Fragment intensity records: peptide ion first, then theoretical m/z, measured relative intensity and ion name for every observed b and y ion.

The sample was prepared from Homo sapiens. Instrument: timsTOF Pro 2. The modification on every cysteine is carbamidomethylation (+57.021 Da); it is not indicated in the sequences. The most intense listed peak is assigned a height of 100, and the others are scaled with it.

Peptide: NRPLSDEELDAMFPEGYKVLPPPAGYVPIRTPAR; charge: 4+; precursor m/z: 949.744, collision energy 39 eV
565.327 14 = y10 2+
585.275 21 = b10 2+
620.794 76 = b11 2+
683.347 100 = b6
686.314 17 = b12 2+
697.899 43 = y13 2+
746.425 100 = y14 2+
802.967 20 = y15 2+
810.494 57 = y7
916.549 61 = y17 2+
982.938 64 = b17 2+
998.081 36 = y18 2+
1026.591 87 = y19 2+
1054.516 36 = b9
1096.520 39 = b19 2+
1139.639 53 = y21 2+
1153.062 39 = b20 2+
1169.543 36 = b10
1240.580 60 = b11
1278.693 30 = y23 2+
1371.621 69 = b12
1493.736 16 = b27 2+
1518.689 14 = b13

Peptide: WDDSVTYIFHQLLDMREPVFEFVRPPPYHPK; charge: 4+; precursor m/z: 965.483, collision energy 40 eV
244.166 75 = y2
302.114 23 = b2
417.140 18 = b3
504.173 93 = b4
603.241 46 = b5
619.346 57 = y10 2+
704.289 82 = b6
835.446 48 = y7
980.436 50 = b8
1075.504 98 = b17 2+
1121.067 100 = y18 2+
1234.151 36 = y20 2+
1298.181 20 = y21 2+
1311.620 18 = b21 2+

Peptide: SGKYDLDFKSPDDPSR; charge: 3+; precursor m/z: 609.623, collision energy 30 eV
343.659 33 = y6 2+
359.204 55 = y3
436.219 31 = b4
451.222 13 = y8 2+
474.231 39 = y4
524.757 42 = y9 2+
551.246 46 = b5
571.280 31 = b10 2+
619.806 14 = b11 2+
638.812 15 = y11 2+
664.330 17 = b6
677.320 13 = b12 2+
686.310 100 = y6
696.326 6 = y12 2+
734.833 15 = b13 2+
773.342 55 = y7
777.857 26 = y13 2+
779.357 29 = b7
870.415 26 = y15 2+
901.437 23 = y8
926.425 14 = b8
1054.520 6 = b9
1163.533 17 = y10

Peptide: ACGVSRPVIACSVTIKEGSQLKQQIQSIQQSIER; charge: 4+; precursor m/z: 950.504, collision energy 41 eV
388.165 63 = b4
414.213 15 = b8 2+
417.246 30 = y3
437.243 15 = y7 2+
470.755 15 = b9 2+
504.278 60 = y4
506.274 15 = b10 2+
586.289 93 = b11 2+
629.805 58 = b12 2+
631.298 33 = b6
632.336 55 = y5
729.863 46 = b14 2+
793.436 100 = y13 2+
849.979 37 = y14 2+
873.479 66 = y7
914.008 73 = y15 2+
914.974 70 = b17 2+
960.511 52 = y8
986.035 45 = y17 2+
1011.540 15 = b10
1050.556 97 = y18 2+
1088.569 54 = y9
1107.572 15 = b21 2+
1114.603 30 = y19 2+
1171.145 57 = y20 2+
1171.571 15 = b11
1171.620 87 = b22 2+
1221.669 34 = y21 2+
1235.649 54 = b23 2+
1356.220 15 = b25 2+
1357.672 43 = b13
1430.253 54 = y25 2+
1457.771 18 = y12
1458.719 36 = b14
1571.803 15 = b15